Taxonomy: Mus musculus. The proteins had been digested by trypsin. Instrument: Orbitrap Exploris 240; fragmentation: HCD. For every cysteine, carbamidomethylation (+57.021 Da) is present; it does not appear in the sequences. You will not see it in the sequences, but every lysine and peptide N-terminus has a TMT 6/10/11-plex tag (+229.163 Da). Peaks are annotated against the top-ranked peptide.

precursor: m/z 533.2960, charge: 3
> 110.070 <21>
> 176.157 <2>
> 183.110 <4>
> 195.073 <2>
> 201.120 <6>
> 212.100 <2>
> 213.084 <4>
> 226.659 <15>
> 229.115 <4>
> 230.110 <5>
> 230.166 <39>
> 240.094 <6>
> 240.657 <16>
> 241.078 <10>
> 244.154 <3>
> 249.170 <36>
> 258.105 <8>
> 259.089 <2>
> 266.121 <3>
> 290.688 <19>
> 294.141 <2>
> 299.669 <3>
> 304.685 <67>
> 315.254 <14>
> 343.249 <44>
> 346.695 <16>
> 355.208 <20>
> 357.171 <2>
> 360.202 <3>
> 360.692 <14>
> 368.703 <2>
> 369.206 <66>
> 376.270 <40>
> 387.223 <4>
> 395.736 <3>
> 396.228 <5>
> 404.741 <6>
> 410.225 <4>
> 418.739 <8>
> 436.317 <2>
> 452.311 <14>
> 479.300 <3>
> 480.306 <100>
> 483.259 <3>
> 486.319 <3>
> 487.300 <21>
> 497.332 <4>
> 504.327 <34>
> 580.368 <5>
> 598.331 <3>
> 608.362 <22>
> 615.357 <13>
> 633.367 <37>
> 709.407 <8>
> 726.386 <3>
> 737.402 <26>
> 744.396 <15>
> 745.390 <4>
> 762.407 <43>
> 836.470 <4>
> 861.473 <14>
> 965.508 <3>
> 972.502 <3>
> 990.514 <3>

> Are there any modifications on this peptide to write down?
No.

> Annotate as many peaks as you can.
376.27,y1
504.33,y2
633.37,y3
762.41,y4
861.47,y5
990.51,y6
343.25,b1
480.31,b2
240.66,b2^2
608.36,b3
304.69,b3^2
737.40,b4
369.21,b4^2
836.47,b5
418.74,b5^2
965.51,b6
483.26,b6^2
486.32,y2-H2O
487.30,y2-NH3
244.15,y2-NH3^2
615.36,y3-H2O
744.40,y4-H2O
972.50,y6-H2O
360.20,b4-H2O^2
360.69,b4-NH3^2
410.23,b5-NH3^2
315.25,a1
452.31,a2
580.37,a3
709.41,a4
201.12,int. EV-CO
229.12,int. EV
230.11,int. QE-CO
240.09,int. QE-H2O
241.08,int. EE-H2O
258.11,int. QE
259.09,int. EE
266.12,int. HQ
357.17,int. QEV
110.07,imm H
230.17,whole tag

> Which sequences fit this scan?
IHQEVEEQK (confidence 99%)

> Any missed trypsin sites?
Zero.

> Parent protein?
IQ calmodulin-binding motif-containing protein 1 (Iqcb1, Q8BP00), residues 285 to 293.